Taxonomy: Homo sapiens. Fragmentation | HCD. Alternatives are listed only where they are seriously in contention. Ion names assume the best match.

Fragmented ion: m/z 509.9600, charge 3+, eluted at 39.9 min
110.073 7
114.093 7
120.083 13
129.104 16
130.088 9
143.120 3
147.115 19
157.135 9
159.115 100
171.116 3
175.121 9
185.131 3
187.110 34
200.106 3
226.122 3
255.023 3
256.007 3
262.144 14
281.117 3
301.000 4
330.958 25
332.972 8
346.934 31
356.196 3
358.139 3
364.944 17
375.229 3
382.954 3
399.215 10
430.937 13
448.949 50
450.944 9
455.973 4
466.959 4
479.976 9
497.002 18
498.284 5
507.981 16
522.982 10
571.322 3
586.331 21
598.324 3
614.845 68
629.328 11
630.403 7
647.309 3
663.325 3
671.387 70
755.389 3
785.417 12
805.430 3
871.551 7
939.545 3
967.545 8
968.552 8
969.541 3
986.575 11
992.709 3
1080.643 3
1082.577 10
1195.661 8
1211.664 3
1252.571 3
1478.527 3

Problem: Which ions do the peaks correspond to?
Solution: 375.229 y3 +RVT, 630.403 y5 +RV, 871.551 y7 +QL, 986.575 y8 +D, 586.331 y10²⁺ +GQ, 614.845 y11²⁺ +G, 671.387 y12²⁺ +L, 187.110 b2 +SV, 968.552 y8-H2O, 969.541 y8-NH3, 1211.664 y11-NH3, 159.115 a2, 356.196 internal-LGGQ, 358.139 internal-GGQD

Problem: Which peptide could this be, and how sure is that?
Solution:
1) SVLGGQDQLRVRVT, 99%

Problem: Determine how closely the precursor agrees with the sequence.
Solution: The mass error is +3.5 ppm, as the calculated m/z is 509.9582.